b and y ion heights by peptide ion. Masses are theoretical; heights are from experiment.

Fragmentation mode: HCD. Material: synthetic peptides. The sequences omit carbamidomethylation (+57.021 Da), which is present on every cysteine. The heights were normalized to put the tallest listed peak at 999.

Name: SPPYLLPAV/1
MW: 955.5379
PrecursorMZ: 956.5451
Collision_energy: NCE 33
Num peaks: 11
185.092 267 b2
189.123 25 y2
282.145 247 b3
286.176 368 y3
399.260 147 y4
445.208 534 b4
558.292 999 b5
671.376 796 b6
768.429 12 b7
839.466 13 b8
869.513 53 y8

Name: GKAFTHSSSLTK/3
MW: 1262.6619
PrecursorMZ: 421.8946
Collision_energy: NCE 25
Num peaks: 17
147.113 114 y1
186.124 216 b2
248.160 50 y2
257.161 32 b3
321.672 97 b6^2
365.188 49 b7^2
380.203 102 y7^2
430.727 132 y8^2
504.261 164 y9^2
505.277 35 b5
508.762 46 b10^2
535.309 75 y5
539.780 999 y10^2
559.285 67 b11^2
622.341 227 y6
759.400 39 y7
860.447 51 y8

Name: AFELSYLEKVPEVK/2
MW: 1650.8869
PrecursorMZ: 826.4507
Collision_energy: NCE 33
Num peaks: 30
147.113 194 y1
219.113 678 b2
246.181 415 y2
348.155 539 b3
375.224 37 y3
461.239 74 b4
471.287 15 y8^2
472.277 999 y4
548.271 68 b5
552.819 45 y9^2
571.345 161 y5
596.335 93 y10^2
652.877 116 y11^2
699.440 147 y6
711.335 55 b6
717.398 102 y12^2
790.932 42 y13^2
824.419 38 b7
828.483 202 y7
941.567 205 y8
953.461 51 b8
1081.556 23 b9
1104.630 167 y9
1180.625 196 b10
1191.662 285 y10
1277.678 10 b11
1304.746 90 y11
1406.720 64 b12
1433.789 52 y12
1505.789 19 b13

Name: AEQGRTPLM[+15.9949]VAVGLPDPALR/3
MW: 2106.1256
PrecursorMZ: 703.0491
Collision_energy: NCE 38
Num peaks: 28
175.119 125 y1
201.087 76 b2
228.650 11 y4^2
288.203 13 y2
329.146 17 b3
334.690 33 y6^2
370.688 15 b7^2
391.232 7 y7^2
427.230 55 b8^2
456.293 999 y4
500.748 234 b9^2
542.268 30 b5
550.282 68 b10^2
571.320 19 y5
585.800 32 b11^2
635.335 8 b12^2
643.316 37 b6
668.373 208 y6
781.457 31 y7
838.478 204 y8
853.453 98 b8
937.547 106 y9
1000.488 77 b9
1008.584 48 y10
1099.556 8 b10
1107.652 24 y11
1170.594 27 b11
1326.683 10 b13

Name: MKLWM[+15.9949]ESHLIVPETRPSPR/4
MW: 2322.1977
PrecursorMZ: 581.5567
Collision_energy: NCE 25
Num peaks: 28
175.119 11 y1
260.143 181 b2
357.206 472 y6^2
373.227 73 b3
456.257 20 y4
467.937 53 y12^3
470.254 82 y8^2
496.948 129 y13^3
519.788 101 y9^2
530.241 87 b8^2
571.290 11 b14^3
576.330 342 y10^2
586.783 107 b9^2
588.974 85 y15^3
632.872 198 y11^2
643.325 54 b10^2
651.000 370 y16^3
688.695 999 y17^3
692.859 63 b11^2
701.402 27 y12^2
731.393 143 y18^3
744.918 21 y13^2
805.907 73 b13^2
809.439 16 y14^2
835.384 15 b6
882.957 16 y15^2
922.416 12 b7
1059.475 12 b8

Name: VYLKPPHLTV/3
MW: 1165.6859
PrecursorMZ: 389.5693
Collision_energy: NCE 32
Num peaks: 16
110.071 187 immonium H
118.086 121 y1
219.134 155 y2
235.142 489 y4^2
263.139 153 b2
396.242 30 y7^2
418.245 57 b7^2
452.784 12 y8^2
469.277 123 y4
525.311 11 b9^2
566.330 140 y5
663.382 999 y6
698.424 15 b6
791.477 168 y7
835.482 37 b7
904.561 23 y8

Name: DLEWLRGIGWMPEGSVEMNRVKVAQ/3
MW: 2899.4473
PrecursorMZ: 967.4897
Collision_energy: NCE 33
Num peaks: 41
147.076 663 y1
159.095 656 immonium W
218.114 430 y2
229.118 226 b2
317.182 78 y3
358.161 208 b3
445.277 122 y4
473.269 61 y8^2
520.780 48 b9^2
537.790 52 y9^2
544.240 66 b4
544.345 52 y5
587.324 40 y10^2
613.819 154 b10^2
630.840 72 y11^2
657.324 60 b5
659.351 165 y12^2
679.340 61 b11^2
723.872 67 y13^2
772.398 999 y14^2
813.425 107 b6
814.489 125 y7
837.919 142 y15^2
870.447 98 b7
945.530 231 y8
959.469 55 y17^2
983.531 235 b8
1040.552 399 b9
1074.572 371 y9
1122.572 52 y20^2
1173.641 130 y10
1179.115 110 y21^2
1226.632 506 b10
1260.673 87 y11
1292.644 224 b22^2
1317.694 202 y12
1342.178 68 b23^2
1357.672 583 b11
1377.696 60 b24^2
1446.737 52 y13
1543.790 167 y14

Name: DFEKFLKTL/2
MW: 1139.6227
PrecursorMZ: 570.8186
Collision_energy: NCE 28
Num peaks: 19
132.102 122 y1
233.150 999 y2
263.103 395 b2
361.245 247 y3
375.250 41 y6^2
392.145 168 b3
439.771 117 y7^2
454.747 37 b7^2
474.329 84 y4
505.271 686 b8^2
513.305 306 y8^2
520.240 110 b4
621.397 160 y5
667.309 211 b5
749.492 176 y6
780.393 351 b6
878.535 146 y7
908.488 197 b7
1009.535 27 b8